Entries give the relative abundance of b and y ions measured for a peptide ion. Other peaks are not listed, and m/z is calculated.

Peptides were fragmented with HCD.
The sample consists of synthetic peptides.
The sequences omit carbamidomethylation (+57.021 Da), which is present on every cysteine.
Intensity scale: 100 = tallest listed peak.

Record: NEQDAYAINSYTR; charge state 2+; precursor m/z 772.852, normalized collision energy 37
```text
175.119,"30.37" = y1
244.093,"64.50" = b2
276.167,"12.51" = y2
372.151,"16.24" = b3
439.230,"12.26" = y3
487.178,"11.47" = b4
526.262,"22.12" = y4
558.215,"3.91" = b5
640.305,"60.21" = y5
721.279,"0.63" = b6
753.389,"53.76" = y6
792.316,"0.48" = b7
824.426,"100.00" = y7
987.489,"66.65" = y8
1058.526,"51.71" = y9
1173.553,"41.11" = y10
1301.612,"16.86" = y11
```

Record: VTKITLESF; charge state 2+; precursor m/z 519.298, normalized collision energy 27
```text
166.086,"81.35" = y1
201.123,"17.63" = b2
253.118,"100.00" = y2
329.218,"5.41" = b3
382.161,"6.34" = y3
393.242,"4.41" = b7++
436.758,"5.36" = b8++
442.302,"10.05" = b4
495.245,"4.57" = y4
543.350,"14.75" = b5
596.293,"3.74" = y5
656.434,"14.04" = b6
709.377,"2.97" = y6
785.477,"43.36" = b7
837.472,"35.18" = y7
872.509,"25.27" = b8
938.519,"28.30" = y8
```

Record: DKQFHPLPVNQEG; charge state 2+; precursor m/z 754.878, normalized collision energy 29
```text
205.082,"3.84" = y2
244.129,"12.43" = b2
333.140,"16.06" = y3
372.188,"7.56" = b3
377.188,"1.68" = b6++
433.730,"7.18" = b7++
447.183,"21.01" = y4
482.256,"8.32" = b8++
519.256,"10.81" = b4
531.790,"10.06" = b9++
546.252,"2.42" = y5
569.288,"7.01" = y10++
588.812,"23.62" = b10++
643.305,"79.83" = y6
652.841,"59.77" = b11++
656.315,"100.00" = b5
697.365,"4.77" = y12++
717.362,"41.72" = b12++
753.368,"6.87" = b6
756.389,"4.10" = y7
853.441,"32.35" = y8
866.452,"94.92" = b7
963.505,"3.99" = b8
990.500,"8.69" = y9
1062.573,"46.90" = b9
1137.569,"3.89" = y10
1176.616,"30.57" = b10
1265.627,"2.10" = y11
1304.675,"7.35" = b11
```

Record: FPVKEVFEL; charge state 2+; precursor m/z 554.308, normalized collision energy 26
```text
132.102,"47.29" = y1
245.128,"16.46" = b2
261.145,"14.65" = y2
344.197,"4.04" = b3
408.213,"8.71" = y3
424.239,"9.92" = b7++
480.774,"100.00" = y8++
488.761,"60.55" = b8++
601.334,"6.21" = b5
700.403,"32.15" = b6
764.419,"15.23" = y6
847.471,"62.84" = b7
863.487,"36.72" = y7
960.540,"27.12" = y8
976.514,"77.25" = b8
```

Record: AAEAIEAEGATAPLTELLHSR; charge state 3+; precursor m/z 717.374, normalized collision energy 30
```text
143.081,"34.50" = b2
175.119,"6.37" = y1
262.151,"11.04" = y2
272.124,"52.00" = b3
343.161,"73.63" = b4
399.210,"16.10" = y3
456.245,"16.83" = b5
512.294,"11.11" = y4
533.306,"44.58" = y9++
568.825,"11.59" = y10++
585.288,"11.38" = b6
619.349,"9.23" = y11++
625.378,"9.59" = y5
654.867,"4.39" = y12++
656.325,"6.75" = b7
683.378,"27.39" = y13++
747.899,"21.69" = y14++
754.421,"7.77" = y6
783.418,"33.86" = y15++
847.939,"40.72" = y16++
855.468,"14.89" = y7
904.481,"20.43" = y17++
940.000,"8.68" = y18++
968.552,"5.38" = y8
1004.521,"6.12" = y19++
1065.605,"100.00" = y9
1136.642,"19.81" = y10
1237.690,"19.53" = y11
1308.727,"3.33" = y12
1365.749,"7.32" = y13
1494.791,"3.48" = y14
```

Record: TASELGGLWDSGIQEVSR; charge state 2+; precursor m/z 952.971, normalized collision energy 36
```text
173.092,"33.13" = b2
175.119,"37.55" = y1
262.151,"20.98" = y2
361.219,"24.68" = y3
618.321,"21.59" = y5
788.426,"17.54" = y7
875.458,"100.00" = y8
990.485,"55.81" = y9
1176.564,"52.15" = y10
1289.648,"29.27" = y11
1346.670,"29.66" = y12
1403.691,"68.55" = y13
1516.775,"20.92" = y14
```

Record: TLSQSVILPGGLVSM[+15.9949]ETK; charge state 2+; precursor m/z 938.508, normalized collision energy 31
```text
147.113,"5.37" = y1
215.139,"10.36" = b2
248.160,"1.81" = y2
302.171,"1.69" = b3
430.230,"3.43" = b4
517.262,"4.57" = b5
524.238,"2.67" = y4
611.271,"10.05" = y5
616.330,"7.80" = b6
710.339,"4.67" = y6
729.414,"5.57" = b7
823.423,"1.23" = y7
842.498,"1.92" = b8
880.444,"2.90" = y8
937.466,"5.87" = y9
1034.519,"100.00" = y10
1147.603,"26.56" = y11
1260.687,"28.59" = y12
1359.755,"6.20" = y13
1446.787,"6.55" = y14
```

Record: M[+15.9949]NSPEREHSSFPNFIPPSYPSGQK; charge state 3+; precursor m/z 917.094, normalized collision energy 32
```text
262.086,"4.44" = b2
432.217,"5.39" = y8++
480.743,"18.07" = y9++
516.278,"22.86" = y5
542.727,"4.82" = b9++
586.243,"7.90" = b10++
659.778,"6.56" = b11++
679.341,"5.10" = y6
765.326,"24.56" = b13++
838.860,"15.05" = b14++
863.426,"21.91" = y8
960.479,"100.00" = y9
997.416,"5.14" = b8
1073.563,"6.76" = y10
1171.480,"3.01" = b10
1318.548,"14.56" = b11
```

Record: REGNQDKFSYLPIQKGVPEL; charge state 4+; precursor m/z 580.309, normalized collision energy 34
```text
132.102,"100.00" = y1
261.145,"4.51" = y2
286.151,"6.67" = b2
358.197,"50.39" = y3
457.215,"11.95" = b4
479.237,"24.89" = b12+++
488.236,"28.61" = b8++
490.792,"9.97" = y9++
514.287,"4.59" = y5
531.752,"28.20" = b9++
585.274,"17.41" = b5
602.316,"4.88" = b15+++
613.283,"32.93" = b10++
621.323,"23.82" = b16+++
642.382,"9.27" = y6
654.346,"6.99" = b17+++
669.826,"32.25" = b11++
672.382,"4.42" = y12++
700.301,"57.57" = b6
770.441,"11.12" = y7
774.894,"10.24" = b13++
828.396,"20.32" = b7
838.923,"8.54" = b14++
883.525,"6.30" = y8
931.507,"10.90" = y16++
975.464,"6.46" = b8
980.578,"9.74" = y9
1338.644,"11.16" = b11
```

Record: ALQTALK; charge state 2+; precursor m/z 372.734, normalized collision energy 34
```text
147.113,"100.00" = y1
185.128,"24.83" = b2
260.197,"65.72" = y2
331.234,"37.40" = y3
414.235,"20.41" = b4
432.282,"49.27" = y4
560.340,"70.02" = y5
673.424,"14.59" = y6
```

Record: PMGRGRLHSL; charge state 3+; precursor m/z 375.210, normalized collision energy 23
```text
110.071,"1.14" = imm. H
132.102,"6.70" = y1
219.134,"14.10" = y2
229.101,"2.00" = b2
328.176,"2.50" = b6++
448.265,"29.13" = y8++
453.248,"42.77" = b8++
496.764,"23.00" = b9++
513.785,"100.00" = y9++
```

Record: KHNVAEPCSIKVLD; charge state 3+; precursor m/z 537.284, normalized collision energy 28
```text
134.045,"15.21" = y1
240.140,"1.62" = b4++
247.129,"9.86" = y2
266.161,"4.64" = b2
275.658,"6.43" = b5++
340.180,"28.76" = b6++
380.204,"2.76" = b3
388.706,"13.43" = b7++
417.723,"1.79" = y7++
466.250,"100.00" = y8++
468.721,"9.55" = b8++
474.292,"10.06" = y4
479.272,"6.75" = b4
512.237,"3.36" = b9++
550.310,"10.53" = b5
568.779,"1.44" = b10++
587.376,"5.59" = y5
632.827,"3.87" = b11++
674.408,"17.92" = y6
679.352,"47.78" = b6
682.361,"16.32" = b12++
738.903,"6.77" = b13++
741.375,"1.55" = y13++
834.439,"9.45" = y7
931.492,"22.06" = y8
1136.552,"1.74" = b10
```

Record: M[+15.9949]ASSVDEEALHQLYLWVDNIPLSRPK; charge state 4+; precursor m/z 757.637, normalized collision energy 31
```text
147.113,"2.95" = y1
219.080,"14.95" = b2
244.166,"2.34" = y2
306.112,"5.00" = b3
349.221,"28.52" = y6++
400.267,"1.67" = y3
405.763,"1.20" = y7++
462.785,"2.09" = y8++
487.299,"6.05" = y4
569.833,"1.96" = y10++
600.383,"4.31" = y5
607.239,"1.03" = b6
657.785,"2.69" = b12++
662.872,"2.68" = y11++
697.436,"100.00" = y6
714.327,"4.99" = b13++
795.859,"7.60" = b14++
810.520,"2.73" = y7
852.401,"8.78" = b15++
908.145,"1.82" = y23+++
924.562,"4.06" = y8
937.156,"2.25" = y24+++
1039.589,"9.04" = y9
1138.658,"3.21" = y10
```